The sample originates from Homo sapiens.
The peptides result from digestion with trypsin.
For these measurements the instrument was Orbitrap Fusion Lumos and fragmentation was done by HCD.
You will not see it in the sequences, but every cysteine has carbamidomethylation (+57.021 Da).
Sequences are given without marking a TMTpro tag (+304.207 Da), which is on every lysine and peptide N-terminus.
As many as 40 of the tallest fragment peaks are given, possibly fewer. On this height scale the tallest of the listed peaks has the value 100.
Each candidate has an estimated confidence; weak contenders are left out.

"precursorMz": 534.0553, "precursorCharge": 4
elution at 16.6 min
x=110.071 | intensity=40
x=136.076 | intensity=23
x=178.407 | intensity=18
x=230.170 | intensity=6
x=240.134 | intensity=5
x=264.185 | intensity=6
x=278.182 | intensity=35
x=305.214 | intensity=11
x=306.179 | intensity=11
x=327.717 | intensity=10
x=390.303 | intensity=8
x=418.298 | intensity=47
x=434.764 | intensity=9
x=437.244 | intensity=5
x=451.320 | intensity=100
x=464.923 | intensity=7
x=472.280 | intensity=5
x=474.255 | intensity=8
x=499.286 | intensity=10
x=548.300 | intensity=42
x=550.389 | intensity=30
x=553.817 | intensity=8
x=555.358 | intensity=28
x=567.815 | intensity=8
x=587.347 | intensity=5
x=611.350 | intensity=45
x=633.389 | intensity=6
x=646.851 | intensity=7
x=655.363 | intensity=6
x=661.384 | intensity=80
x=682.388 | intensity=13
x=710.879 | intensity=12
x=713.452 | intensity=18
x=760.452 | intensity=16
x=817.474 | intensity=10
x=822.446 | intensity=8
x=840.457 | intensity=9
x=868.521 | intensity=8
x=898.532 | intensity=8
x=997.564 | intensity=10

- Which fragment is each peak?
  imm(H) at 110.071 | imm(Y) at 136.076 | b2^2+ at 278.182 | cleaved tag at 305.214 | b3^2+ at 327.717 | a1 at 390.303 | b1 at 418.298 | b5^2+ at 434.764 | y1 at 451.320 | b10^3+ at 474.255 | b6^2+ at 499.286 | y2 at 550.389 | b2 at 555.358 | b7^2+ at 567.815 | b9^2+ at 646.851 | b10^2+ at 710.879 | y3 at 713.452 | b5 at 868.521 | y5 at 898.532 | b6 at 997.564

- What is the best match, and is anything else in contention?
  IHVVDEHTGQYVK - 99%
Further peaks fit a co-eluting peptide: DGALVGTACK, charge 3, m/z 533.97; its peaks: b3 at 548.300 | y2 at 611.350 | b4 at 661.384 | y3 at 682.388 | b5 at 760.452 | b6 at 817.474 | y5 at 840.457